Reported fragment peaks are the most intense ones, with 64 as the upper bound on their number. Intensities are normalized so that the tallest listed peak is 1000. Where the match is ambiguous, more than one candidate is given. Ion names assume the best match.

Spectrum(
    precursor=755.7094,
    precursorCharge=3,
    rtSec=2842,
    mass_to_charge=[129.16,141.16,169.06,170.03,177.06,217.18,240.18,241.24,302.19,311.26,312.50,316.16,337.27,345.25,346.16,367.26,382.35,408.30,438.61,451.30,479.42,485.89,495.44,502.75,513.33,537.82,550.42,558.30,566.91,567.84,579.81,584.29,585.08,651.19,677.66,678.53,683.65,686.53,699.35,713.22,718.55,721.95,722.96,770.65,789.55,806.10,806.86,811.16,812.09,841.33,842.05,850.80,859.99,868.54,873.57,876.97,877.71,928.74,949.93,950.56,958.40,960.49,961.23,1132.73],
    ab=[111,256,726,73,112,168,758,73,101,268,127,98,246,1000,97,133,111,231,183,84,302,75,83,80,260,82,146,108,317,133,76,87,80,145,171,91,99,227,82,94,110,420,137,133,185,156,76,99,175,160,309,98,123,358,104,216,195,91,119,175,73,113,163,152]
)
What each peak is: y4 345.25 | b14^2 721.95 | b10^2 566.91 | b3 311.26 | y6 513.33 | b13^2 686.53 | b18^2 876.97 | b7 789.55 | b20^2 961.23 | b17^2 841.33 | b16^2 806.10 | b10 1132.73 | b12^2 651.19 | b15^2 770.65 | y2 177.06 | a1 129.16 | y7 584.29 | b9^2 502.75
Likeliest peptide: RPGM(+15.99)PSFSQQPAAAPAAAPAPAAS
Reliability: firm, 98%
Elemental formula: C98H153N29O31S
Theoretical neutral mass: 2264.1008 Da
Mass error: +2.5 ppm
Share of listed intensity explained: 36%
Bonds covered: 13 of 23
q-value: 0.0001
Protein's organism: Methylorubrum extorquens
Residues the ladder does not order: R1-G3, M4-F7, S8-Q9, P11-A12, P19-A20, P21-A22, A23-S24

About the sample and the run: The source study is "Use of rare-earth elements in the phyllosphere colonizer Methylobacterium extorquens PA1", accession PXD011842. The sample under study is from Methylorubrum extorquens PA1. The sample was digested using trypsin. Fragmentation by HCD; spectra measured on Orbitrap Fusion. The fragment scans are low resolution (about ±0.5 m/z).